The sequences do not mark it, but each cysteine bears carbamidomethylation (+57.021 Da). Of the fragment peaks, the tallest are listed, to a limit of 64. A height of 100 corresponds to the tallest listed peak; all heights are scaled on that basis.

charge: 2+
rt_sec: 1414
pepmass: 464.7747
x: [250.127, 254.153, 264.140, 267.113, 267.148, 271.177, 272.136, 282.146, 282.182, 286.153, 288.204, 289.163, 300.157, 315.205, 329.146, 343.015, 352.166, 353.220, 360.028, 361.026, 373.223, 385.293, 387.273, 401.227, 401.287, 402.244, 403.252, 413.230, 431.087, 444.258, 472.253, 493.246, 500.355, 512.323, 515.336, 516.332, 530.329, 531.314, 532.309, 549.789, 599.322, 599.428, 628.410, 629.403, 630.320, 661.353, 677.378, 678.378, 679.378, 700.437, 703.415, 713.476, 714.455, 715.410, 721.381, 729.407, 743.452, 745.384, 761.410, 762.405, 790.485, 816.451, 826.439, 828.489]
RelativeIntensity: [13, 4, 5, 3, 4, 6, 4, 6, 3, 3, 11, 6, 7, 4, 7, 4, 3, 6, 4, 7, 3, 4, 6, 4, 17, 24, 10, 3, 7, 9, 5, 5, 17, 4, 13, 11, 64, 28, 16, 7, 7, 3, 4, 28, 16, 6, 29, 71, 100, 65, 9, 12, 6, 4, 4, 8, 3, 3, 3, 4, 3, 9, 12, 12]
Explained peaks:
288.204 y2
401.287 y3
530.329 y4
629.403 y5
315.205 y5(2+)
700.437 y6
300.157 b3
271.177 y2-NH3
512.323 y4-H2O
282.146 b3-H2O
Best candidate: EVAVELIR
Match probability: 0.99
Close rivals: none
Modified residues: none | Monoisotopic mass: 927.5389 Da | Matched intensity: 27% | Protein: Uncharacterized protein (MXAN_0144, Q1DFZ6) | Residues: 743-750 | Neutral mass: 927.535 Da | Residues the ladder does not order: E1-V2, I7-R8

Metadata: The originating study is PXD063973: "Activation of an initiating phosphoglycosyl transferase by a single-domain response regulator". Organism: Myxococcus xanthus DK 1622. Experimental condition: strain: DK1622 background; material: cells. Digestion: trypsin. The fragmentation method was HCD, and the measurements were made on Orbitrap Exploris 480.